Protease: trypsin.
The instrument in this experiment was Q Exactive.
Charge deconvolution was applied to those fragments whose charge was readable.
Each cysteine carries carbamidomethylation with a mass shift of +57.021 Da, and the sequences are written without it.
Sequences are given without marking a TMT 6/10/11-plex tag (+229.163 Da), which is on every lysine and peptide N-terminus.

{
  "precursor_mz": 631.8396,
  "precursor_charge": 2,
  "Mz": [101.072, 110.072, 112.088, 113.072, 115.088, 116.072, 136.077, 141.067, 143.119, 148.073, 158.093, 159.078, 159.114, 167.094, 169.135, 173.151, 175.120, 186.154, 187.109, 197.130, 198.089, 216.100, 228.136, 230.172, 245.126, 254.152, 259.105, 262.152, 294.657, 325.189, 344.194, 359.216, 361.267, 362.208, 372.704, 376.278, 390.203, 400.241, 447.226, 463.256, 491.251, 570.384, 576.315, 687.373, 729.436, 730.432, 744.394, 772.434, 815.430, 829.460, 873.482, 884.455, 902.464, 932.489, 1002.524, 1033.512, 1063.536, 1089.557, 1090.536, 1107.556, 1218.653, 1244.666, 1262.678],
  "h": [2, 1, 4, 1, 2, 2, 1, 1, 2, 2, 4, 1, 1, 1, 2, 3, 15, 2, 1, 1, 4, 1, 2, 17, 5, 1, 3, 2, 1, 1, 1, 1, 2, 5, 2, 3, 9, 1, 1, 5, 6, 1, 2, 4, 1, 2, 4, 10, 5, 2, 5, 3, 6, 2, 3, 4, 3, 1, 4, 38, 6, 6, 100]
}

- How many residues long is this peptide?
  Number of residues: 10.

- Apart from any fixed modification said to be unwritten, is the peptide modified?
  Negative.

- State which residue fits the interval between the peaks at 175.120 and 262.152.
  Subtraction gives 87.032, which matches the residue mass of serine (S) (87.032).

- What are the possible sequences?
  1. CTPVGASVSR (confident)

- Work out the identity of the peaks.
  m/z 112.088: R-NH3 immonium
m/z 158.093: y(1)-NH3
m/z 175.120: y(1)
m/z 198.089: internal GAS-H2O
m/z 216.100: internal GAS
m/z 228.136: internal VGA
m/z 230.172: intact tag
m/z 245.126: y(2)-NH3
m/z 254.152: internal PVG
m/z 262.152: y(2)
m/z 325.189: internal PVGA
m/z 344.194: y(3)-NH3
m/z 362.208: a(1)
m/z 390.203: b(1)
m/z 463.256: a(2)
m/z 491.251: b(2)
m/z 576.315: y(6)
m/z 687.373: b(4)
m/z 744.394: b(5)
m/z 772.434: y(8)
m/z 815.430: b(6)
m/z 873.482: y(9)
m/z 884.455: b(7)-H2O
m/z 902.464: b(7)
m/z 1262.678: prec

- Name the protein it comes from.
  ABC-type sugar transporter, periplasmic component (H16_A2498, Q0K8T5), residues 294 to 303 (not unique: other genes encoding it, 1).

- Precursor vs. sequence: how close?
  Calc. m/z 631.8399, error -0.4 ppm.

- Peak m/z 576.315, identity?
  m/z 576.315 corresponds to y(6), i.e. the last 6 residues (GASVSR), charge 1+.

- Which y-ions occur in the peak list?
  y1, y2, y6, y8 and y9.